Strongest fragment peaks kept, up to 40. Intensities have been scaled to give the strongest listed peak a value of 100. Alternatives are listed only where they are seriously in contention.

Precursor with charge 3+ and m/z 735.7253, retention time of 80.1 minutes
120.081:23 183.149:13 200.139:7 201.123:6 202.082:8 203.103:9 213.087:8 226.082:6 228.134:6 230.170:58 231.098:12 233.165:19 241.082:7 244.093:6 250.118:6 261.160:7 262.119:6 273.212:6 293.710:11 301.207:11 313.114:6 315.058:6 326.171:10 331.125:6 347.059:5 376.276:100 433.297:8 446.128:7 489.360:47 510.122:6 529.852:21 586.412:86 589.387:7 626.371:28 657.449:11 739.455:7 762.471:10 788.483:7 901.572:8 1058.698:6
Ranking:
  IFNSGADLSGITEENAPLK[TMT6plex], 90%
Precursor error: +0.6 ppm
Explained intensity: 68%
Protein: Alpha-1-antitrypsin 1-5 (Serpina1e, Q00898)
Protein positions: 329-347
Residues the ladder does not order: I1-F2, N3-N15
Peak annotations:
- y1, 376.276
- y3, 586.412
- tag ion, 230.170
- y2, 489.360
- Imm-F, 120.081
- a2, 233.165
- int. TE, 231.098
- y3^2+, 293.710
- y4, 657.449
- int. TE-CO, 203.103
- int. TE-H2O, 213.087
- int. NS, 202.082
- b2, 261.160
- int. EN-H2O, 226.082
- int. EN, 244.093
- int. LS, 201.123
- int. FN, 262.119
- int. SGAD, 331.125

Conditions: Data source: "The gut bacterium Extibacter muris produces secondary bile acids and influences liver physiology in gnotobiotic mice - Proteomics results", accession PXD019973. Sample source (organism): Mus musculus. Recorded for this sample: material: liver. The digestion used trypsin. MS/MS acquired on Q Exactive HF.